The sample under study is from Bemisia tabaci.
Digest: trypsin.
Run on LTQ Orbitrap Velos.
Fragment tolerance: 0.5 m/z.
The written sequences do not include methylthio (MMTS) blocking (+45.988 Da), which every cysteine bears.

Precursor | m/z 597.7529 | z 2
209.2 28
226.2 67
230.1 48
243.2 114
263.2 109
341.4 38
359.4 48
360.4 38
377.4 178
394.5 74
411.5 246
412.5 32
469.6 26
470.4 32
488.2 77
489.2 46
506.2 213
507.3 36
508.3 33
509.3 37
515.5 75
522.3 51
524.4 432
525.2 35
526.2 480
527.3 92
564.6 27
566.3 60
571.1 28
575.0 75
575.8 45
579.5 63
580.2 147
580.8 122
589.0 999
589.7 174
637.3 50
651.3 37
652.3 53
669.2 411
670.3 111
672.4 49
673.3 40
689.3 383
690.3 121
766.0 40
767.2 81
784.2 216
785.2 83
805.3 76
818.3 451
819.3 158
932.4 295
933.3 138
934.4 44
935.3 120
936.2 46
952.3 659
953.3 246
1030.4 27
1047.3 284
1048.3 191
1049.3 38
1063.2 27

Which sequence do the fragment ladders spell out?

Precursor m/z 597.7529, charge 2+, neutral mass 1193.491 Da.

y ladder as read from the C-terminus, with water plus a proton (19.018) as the base:
y2 263.2: +244.2 = maybe D + E, or F + P, or L/I + M, or M(+15.99) + P; order not shown
y4 506.2: +243.0 = maybe D + K/Q, or E + N, or G + W, or R + S; order not shown
y5 669.2: +163.0 = Y
y6 784.2: +115.0 = D
y8 952.3: +168.1 = maybe A + P; order not shown
Last y ion to whole peptide (MH+): 242.2 = maybe E + L/I, or K/Q + N; order not shown

From the N-terminus, the b series, with one proton (1.007) as its origin:
b2 243.2: +242.2 = maybe E + L/I, or K/Q + N; order not shown
b ion 526.2: +283.0 = maybe P + W; order not shown
b ion 689.3: +163.1 = Y
b ion 818.3: +129.0 = E
b ion 932.4: +114.1 = N
b ion 1047.3: +114.9 = D
Taking water and the last b ion from MH+ leaves 129.2 = E

Combined: <242.2><168.1>DYENDE. These steps give only the mass of each gap.

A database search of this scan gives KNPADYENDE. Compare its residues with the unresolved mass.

242.2 Da is KN, whose residues add up to 242.138.
168.1 Da is PA, whose residues add up to 168.090.
Peptide mass: 1193.484 Da (calculated).

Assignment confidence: 90%
Annotation:
- precursor-H2O²⁺, 589.0
- y8, 952.3
- b5, 526.2
- b7, 818.3
- b9²⁺, 524.4
- y5, 669.2
- b6, 689.3
- b8, 932.4
- b9, 1047.3
- y8 13C, 953.3
- y6, 784.2
- y4, 506.2
- b9 13C, 1048.3
- b7 13C, 819.3
- b8 13C, 933.3
- b6 13C, 690.3
- y8-NH3, 935.3
- b2, 243.2
- y5 13C, 670.3
- y2, 263.2
- b5 13C, 527.3
- y6 13C, 785.2
- y6-NH3, 767.2
- y4-H2O, 488.2
- b2-NH3, 226.2
- y5-NH3, 652.3
- y8-NH3 13C, 936.2
- b5-NH3, 509.3
- y4 13C, 507.3
- b9-NH3, 1030.4